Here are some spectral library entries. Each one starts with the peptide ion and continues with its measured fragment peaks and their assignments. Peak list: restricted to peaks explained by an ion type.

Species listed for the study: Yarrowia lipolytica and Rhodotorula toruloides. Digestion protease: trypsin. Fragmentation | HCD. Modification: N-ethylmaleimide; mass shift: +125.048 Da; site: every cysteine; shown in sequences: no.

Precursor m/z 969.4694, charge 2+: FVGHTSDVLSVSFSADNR
110.071 9 Imm-H
167.092 15 GH-CO internal
175.119 8 y1
195.087 11 GH internal
289.160 31 y2
296.134 10 GHT internal
413.227 24 a4
441.219 17 b4
542.265 18 b5
562.257 12 y5
744.335 12 b7
796.350 40 y7
817.887 19 y15 2+
837.391 18 y16-H2O 2+
843.400 22 b8
846.395 37 y16 2+
956.468 17 b9
960.457 100 parent-H2O 2+
982.452 45 y9
1095.536 44 y10
1124.568 9 b11-H2O
1194.603 36 y11
1309.625 18 y12
1396.662 50 y13
1497.696 50 y14
Certainty: confident, 99%

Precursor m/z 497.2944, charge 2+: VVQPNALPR
171.149 26 a2
199.144 17 b2
228.134 5 VQ internal
272.171 14 y2
283.140 2 PNA internal
310.176 5 b3-NH3
327.203 13 b3
334.198 9 y6 2+
385.256 6 y3
398.228 4 y7 2+
456.293 3 y4
570.336 4 y5
667.387 100 y6
778.417 8 y7-NH3
795.445 27 y7
894.513 2 y8
Certainty: confident, 99%

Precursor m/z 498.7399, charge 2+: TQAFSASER
120.080 2 Imm-F
175.118 5 y1
202.118 3 a2
212.102 4 b2-H2O
230.112 43 b2
283.138 2 b3-H2O
284.124 2 b3-NH3
301.149 15 b3
391.193 4 y3
420.224 1 a4
439.211 7 y8-H2O 2+
448.216 3 b4
462.229 7 y4
489.735 3 parent-H2O 2+
490.226 3 parent-NH3 2+
549.261 23 y5
696.334 36 y6
749.357 2 y7-H2O
767.366 100 y7
878.399 7 y8-NH3
895.419 1 y8
Certainty: confident, 99%

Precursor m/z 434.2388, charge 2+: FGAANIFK
120.080 100 Imm-F
129.101 3 y1-H2O
130.085 2 y1-NH3
147.111 6 y1
177.101 12 a2
186.086 2 AN internal
205.096 21 b2
228.134 1 NI internal
257.123 3 AAN internal
276.133 5 b3
276.169 1 y2-H2O
294.180 14 y2
299.170 2 ANI internal
314.145 4 GAAN internal
370.208 2 AANI internal
407.264 4 y3
444.185 2 b5-NH3
461.213 1 b5
521.306 6 y4
546.302 2 a6
557.272 3 b6-NH3
574.298 2 b6
592.344 14 y5
663.381 28 y6
703.377 1 y7-NH3
720.402 72 y7
Certainty: confident, 99%